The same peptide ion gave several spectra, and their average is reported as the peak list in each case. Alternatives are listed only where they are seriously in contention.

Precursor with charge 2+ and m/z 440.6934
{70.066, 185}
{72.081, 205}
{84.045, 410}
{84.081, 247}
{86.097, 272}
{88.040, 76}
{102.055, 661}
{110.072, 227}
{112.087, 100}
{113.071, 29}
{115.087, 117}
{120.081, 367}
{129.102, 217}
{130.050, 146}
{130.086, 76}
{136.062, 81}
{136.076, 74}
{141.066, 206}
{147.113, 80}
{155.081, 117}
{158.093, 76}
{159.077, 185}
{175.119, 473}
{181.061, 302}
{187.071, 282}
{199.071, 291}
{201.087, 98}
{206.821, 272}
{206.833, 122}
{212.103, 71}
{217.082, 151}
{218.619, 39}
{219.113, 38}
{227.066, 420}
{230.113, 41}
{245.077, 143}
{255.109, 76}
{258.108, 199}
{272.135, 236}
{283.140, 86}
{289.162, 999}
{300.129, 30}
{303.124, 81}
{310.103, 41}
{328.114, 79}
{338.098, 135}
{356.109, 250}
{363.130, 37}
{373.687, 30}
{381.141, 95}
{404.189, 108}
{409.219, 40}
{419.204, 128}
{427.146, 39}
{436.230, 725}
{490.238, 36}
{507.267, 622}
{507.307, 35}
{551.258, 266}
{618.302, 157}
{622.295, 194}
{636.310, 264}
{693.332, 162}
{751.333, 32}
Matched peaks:
84.045	immonium E-H2O
88.040	immonium D
102.055	a1
112.087	immonium R-NH3
120.081	immonium F
158.093	y1-NH3
175.119	y1
201.087	int. EA
217.082	a2
219.113	int. AF
227.066	b2-H2O
245.077	b2
272.135	y2-NH3
289.162	y2
356.109	b3-H2O
419.204	y3-NH3
427.146	b4-H2O
436.230	y3
490.238	y4-NH3
507.267	y4
618.302	y5-H2O
636.310	y5
751.333	y6
Candidate peptides:
1. EDEAFNR	99%
Formula: C36H53N11O15 | Theoretical neutral mass: 879.3723 Da | Explained intensity: 54% | Backbone bonds with an ion: 6 of 6 | Protein match: Uncharacterized protein YjiN (yjiN, P39385) | Protein positions: 291-297 | Species: Escherichia coli | Stretches of unproven order: none

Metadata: The biological source of the sample is Escherichia coli. Fragmentation mode: HCD.